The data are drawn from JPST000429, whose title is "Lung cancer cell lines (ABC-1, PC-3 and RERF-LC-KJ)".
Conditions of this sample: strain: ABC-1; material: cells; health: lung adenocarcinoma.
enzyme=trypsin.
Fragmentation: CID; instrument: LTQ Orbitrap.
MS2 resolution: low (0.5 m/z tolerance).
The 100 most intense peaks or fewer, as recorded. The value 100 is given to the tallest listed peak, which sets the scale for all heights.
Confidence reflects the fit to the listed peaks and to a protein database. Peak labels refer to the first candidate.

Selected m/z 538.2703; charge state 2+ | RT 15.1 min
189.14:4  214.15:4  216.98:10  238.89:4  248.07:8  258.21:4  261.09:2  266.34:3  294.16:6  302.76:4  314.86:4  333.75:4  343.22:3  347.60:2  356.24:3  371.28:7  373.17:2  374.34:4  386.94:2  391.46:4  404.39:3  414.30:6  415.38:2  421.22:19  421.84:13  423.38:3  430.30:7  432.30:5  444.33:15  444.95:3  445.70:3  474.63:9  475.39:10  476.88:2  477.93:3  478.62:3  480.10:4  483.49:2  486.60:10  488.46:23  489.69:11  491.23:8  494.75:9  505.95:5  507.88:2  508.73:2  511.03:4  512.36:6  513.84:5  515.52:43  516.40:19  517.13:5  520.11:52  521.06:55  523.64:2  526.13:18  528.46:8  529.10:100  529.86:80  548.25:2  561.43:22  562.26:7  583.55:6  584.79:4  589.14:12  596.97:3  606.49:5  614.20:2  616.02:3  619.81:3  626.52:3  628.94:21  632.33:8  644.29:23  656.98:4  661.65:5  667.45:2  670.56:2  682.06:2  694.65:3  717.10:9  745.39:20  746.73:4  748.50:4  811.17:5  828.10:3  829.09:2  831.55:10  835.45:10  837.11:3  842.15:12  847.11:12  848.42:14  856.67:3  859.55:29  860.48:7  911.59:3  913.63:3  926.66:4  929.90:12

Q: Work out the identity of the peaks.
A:
mz,ion
189.14,a2
216.98,b2
414.30,b4-H2O
432.30,b4
444.33,y4
515.52,y5
516.40,y5 iso1
529.10,p-H2O^2
561.43,b5
562.26,b5 iso1
632.33,b6
644.29,y6
745.39,y7
859.55,y8
860.48,y8 iso1

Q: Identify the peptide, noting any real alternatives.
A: TDNTEAPVTK
Probability: 0.99
Not ruled out: none